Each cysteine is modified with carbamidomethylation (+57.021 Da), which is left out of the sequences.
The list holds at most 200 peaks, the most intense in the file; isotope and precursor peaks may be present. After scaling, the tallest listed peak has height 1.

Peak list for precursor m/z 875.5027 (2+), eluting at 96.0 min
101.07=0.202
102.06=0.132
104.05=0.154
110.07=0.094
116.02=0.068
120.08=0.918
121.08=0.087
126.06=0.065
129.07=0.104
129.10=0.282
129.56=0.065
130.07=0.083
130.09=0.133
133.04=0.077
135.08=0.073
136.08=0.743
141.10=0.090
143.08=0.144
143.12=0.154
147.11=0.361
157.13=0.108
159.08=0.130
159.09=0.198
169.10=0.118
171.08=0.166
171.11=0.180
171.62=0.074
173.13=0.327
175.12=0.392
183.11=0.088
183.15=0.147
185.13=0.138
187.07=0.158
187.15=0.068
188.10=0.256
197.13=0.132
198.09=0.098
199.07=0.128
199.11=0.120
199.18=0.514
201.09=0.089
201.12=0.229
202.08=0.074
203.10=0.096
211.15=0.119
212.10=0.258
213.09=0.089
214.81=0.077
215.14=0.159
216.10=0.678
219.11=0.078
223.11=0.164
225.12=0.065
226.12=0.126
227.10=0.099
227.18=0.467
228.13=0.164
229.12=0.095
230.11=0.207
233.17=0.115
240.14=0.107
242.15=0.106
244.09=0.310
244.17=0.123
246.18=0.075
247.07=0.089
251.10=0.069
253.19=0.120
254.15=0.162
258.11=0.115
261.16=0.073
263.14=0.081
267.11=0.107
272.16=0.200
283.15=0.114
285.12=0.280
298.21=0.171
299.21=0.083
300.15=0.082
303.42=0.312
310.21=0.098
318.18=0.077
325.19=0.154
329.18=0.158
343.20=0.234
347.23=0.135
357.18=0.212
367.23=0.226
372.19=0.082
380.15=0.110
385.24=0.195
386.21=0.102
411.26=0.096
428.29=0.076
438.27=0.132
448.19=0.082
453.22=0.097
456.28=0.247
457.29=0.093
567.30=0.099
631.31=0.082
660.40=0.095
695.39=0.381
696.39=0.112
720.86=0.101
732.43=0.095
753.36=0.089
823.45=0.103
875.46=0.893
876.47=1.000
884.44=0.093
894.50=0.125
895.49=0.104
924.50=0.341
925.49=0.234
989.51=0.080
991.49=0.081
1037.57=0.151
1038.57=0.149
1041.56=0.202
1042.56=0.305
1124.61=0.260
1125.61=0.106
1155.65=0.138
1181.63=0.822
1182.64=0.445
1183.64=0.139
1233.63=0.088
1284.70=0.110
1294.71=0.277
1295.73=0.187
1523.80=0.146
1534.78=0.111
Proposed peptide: LLASAIGSLTQPLFYR (secure, 99%)
Modifications: none; Calculated mass: 1748.9825 Da; Precursor mass error: +4.8 ppm; Matched intensity: 39%; Bond coverage: 11 of 15; Measured neutral mass: 1748.991 Da; Residues the ladder does not order: P12-Y15
Identified fragments: [(101.07, "immonium Q"), (120.08, "immonium F"), (121.08, "immonium F iso1"), (136.08, "immonium Y"), (175.12, "y1"), (199.18, "a2"), (212.10, "ASA-H2O internal"), (227.18, "b2"), (230.11, "ASA internal"), (242.15, "AIG internal"), (254.15, "LAS-H2O internal"), (272.16, "LAS internal"), (298.21, "b3"), (325.19, "LTQ-H2O internal"), (329.18, "SAIG internal"), (343.20, "LTQ internal"), (367.23, "b4-H2O"), (385.24, "b4"), (428.29, "a5"), (438.27, "b5-H2O"), (456.28, "b5"), (457.29, "b5 iso1"), (695.39, "y5"), (696.39, "y5 iso1"), (823.45, "y6"), (924.50, "y7"), (1037.57, "y8"), (1038.57, "y8 iso1"), (1124.61, "y9"), (1125.61, "y9 iso1"), (1181.63, "y10"), (1182.64, "y10 iso1"), (1183.64, "y10 iso2"), (1294.71, "y11"), (1523.80, "y14")]

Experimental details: Protein cleavage by trypsin. The fragments were produced by HCD.